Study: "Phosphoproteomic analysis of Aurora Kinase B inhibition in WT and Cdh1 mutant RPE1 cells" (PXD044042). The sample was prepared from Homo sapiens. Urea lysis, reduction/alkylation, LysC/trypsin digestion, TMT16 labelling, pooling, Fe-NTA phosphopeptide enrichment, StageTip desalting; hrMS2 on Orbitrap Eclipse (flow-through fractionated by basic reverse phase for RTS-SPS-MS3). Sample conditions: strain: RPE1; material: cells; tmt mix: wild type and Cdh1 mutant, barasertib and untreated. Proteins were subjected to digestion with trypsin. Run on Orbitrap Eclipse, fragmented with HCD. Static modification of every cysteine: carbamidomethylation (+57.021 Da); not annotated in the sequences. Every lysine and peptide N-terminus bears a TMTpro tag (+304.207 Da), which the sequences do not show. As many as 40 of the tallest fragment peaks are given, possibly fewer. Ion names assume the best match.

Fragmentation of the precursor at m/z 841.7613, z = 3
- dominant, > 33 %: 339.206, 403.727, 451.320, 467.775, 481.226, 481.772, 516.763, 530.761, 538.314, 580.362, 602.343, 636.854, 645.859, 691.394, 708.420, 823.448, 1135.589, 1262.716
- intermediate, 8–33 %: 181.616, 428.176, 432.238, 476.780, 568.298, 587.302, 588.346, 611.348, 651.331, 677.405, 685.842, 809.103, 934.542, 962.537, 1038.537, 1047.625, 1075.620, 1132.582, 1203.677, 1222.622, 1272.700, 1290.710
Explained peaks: 451.320 (y_1 +K), 580.362 (y_2 +E), 708.420 (y_3 +Q), 823.448 (y_4 +D), 1038.537 (y_6 +SQ), 1135.589 (y_7 +P), 568.298 (y_7^2+), 1222.622 (y_8 +S), 481.226 (b_5^2+), 530.761 (b_6^2+ +V), 587.302 (b_7^2+ +L), 651.331 (b_8^2+ +Q), 691.394 (y_3-NH3), 677.405 (b_3-H3PO4), 339.206 (b_3-H3PO4^2+), 403.727 (b_4-H3PO4^2+), 432.238 (b_5-H3PO4^2+), 962.537 (b_6-H3PO4), 481.772 (b_6-H3PO4^2+), 1075.620 (b_7-H3PO4), 538.314 (b_7-H3PO4^2+), 1203.677 (b_8-H3PO4), 602.343 (b_8-H3PO4^2+), 1290.710 (b_9-H3PO4), 645.859 (b_9-H3PO4^2+), 685.842 (b_9-H2O^2+), 809.103 (prec-H3PO4^3+), 428.176 (internal PSQD)
Matches:
1. RFS[Phospho]EGVLQSPSQDQEK - near certain, 99%
PTMs: phosphorylation on S3 | Calculated mass: 2522.2663 Da | Share of listed intensity explained: 71% | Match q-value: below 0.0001 | Taxon: Homo sapiens | Neutral mass: 2522.262 Da